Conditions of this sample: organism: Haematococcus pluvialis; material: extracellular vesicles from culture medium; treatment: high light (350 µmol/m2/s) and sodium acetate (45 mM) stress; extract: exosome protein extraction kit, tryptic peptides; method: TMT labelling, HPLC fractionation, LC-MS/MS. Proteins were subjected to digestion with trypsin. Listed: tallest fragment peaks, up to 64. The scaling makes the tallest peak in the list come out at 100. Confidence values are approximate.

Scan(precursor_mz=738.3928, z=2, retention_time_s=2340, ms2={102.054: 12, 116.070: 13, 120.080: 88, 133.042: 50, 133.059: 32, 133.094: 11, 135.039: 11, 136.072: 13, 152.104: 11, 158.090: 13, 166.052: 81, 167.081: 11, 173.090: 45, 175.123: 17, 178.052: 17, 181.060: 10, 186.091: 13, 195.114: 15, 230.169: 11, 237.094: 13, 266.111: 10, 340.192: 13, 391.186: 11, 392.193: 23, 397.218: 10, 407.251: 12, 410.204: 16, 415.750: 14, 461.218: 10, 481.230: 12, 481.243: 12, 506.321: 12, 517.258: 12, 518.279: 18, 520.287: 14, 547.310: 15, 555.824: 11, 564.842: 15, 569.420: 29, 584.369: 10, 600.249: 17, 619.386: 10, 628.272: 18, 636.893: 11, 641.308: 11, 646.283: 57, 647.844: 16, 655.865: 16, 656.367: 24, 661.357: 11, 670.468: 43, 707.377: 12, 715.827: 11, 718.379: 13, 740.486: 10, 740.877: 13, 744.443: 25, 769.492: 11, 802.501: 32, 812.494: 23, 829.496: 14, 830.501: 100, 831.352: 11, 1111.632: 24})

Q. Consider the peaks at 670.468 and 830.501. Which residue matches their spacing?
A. A gap of 160.033 fits cysteine (C) with carbamidomethylation, residue mass 160.031.

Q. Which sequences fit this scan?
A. (tmt)-IIITC(cam)PPSQAM(ox) (almost certain)

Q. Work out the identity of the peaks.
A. 102.054 -> y1-64; 133.042 -> immonium C(cam); 166.052 -> y1; 173.090 -> y2-64; 230.169 -> intact tag; 237.094 -> y2; 410.204 -> internal PPSQ; 569.420 -> b3; 628.272 -> y6-18; 646.283 -> y6; 670.468 -> b4; 802.501 -> a5; 812.494 -> b5-18; 830.501 -> b5; 1111.632 -> b8

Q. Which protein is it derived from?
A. S-adenosyl-L-methionine-dependent methyltransferase (HaLaN_00618, A0A699YGI3, Haematococcus lacustris), residues 250 to 260.